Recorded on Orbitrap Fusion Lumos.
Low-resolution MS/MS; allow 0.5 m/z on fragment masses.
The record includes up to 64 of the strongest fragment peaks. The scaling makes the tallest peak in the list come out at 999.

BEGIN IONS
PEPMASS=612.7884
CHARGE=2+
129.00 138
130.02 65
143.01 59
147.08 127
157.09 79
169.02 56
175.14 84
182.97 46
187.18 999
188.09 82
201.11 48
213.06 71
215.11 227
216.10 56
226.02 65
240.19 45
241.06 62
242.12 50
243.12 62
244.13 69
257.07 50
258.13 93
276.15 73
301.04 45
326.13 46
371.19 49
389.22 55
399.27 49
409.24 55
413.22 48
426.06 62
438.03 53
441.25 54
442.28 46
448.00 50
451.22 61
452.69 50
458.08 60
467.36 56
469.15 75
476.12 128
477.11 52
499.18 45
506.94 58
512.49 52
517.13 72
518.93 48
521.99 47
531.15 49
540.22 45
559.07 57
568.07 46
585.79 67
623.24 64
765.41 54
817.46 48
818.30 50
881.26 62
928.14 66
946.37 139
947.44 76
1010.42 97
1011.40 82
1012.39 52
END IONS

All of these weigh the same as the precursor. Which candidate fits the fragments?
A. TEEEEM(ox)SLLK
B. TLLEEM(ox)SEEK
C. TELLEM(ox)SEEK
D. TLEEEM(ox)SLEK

The answer is D. Counting the matched b and y ions gives 2 for A, 4 for B, 4 for C and 9 for D.

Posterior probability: 99%
Explained peaks: y1-H2O (129.00), y1 (147.08), a2 (187.18), b2 (215.11), y2-H2O (258.13), y2 (276.15), b3-H2O (326.13), y3-H2O (371.19), y3 (389.22), y4 (476.12), y4 13C (477.11), y5 (623.24), b7-H2O (818.30), y8 (1010.42)